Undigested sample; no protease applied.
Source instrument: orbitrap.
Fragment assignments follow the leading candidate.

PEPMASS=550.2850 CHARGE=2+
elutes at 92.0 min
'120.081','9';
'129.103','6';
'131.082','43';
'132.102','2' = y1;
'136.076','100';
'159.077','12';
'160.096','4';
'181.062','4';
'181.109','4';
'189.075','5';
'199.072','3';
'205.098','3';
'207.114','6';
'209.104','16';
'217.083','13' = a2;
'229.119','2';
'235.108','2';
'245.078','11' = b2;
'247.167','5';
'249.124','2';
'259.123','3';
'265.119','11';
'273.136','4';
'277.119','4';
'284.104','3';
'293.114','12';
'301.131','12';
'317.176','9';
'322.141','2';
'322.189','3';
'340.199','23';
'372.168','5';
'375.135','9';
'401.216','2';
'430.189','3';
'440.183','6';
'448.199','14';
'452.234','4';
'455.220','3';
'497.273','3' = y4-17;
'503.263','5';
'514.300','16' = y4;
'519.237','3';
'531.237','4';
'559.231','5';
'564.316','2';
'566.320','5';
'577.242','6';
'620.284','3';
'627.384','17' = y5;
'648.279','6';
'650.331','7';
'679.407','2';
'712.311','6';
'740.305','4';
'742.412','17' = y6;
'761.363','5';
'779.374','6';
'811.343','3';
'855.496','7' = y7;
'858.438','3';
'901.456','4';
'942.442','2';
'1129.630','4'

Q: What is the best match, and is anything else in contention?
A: DEIDLPREL (0.99)
Likely interfering peptide: SAYEFYHAL (2+, m/z 550.76): b2 159.077, b3 322.141, y3 340.199, y4 503.263, y5 650.331, y6 779.374, y7 942.442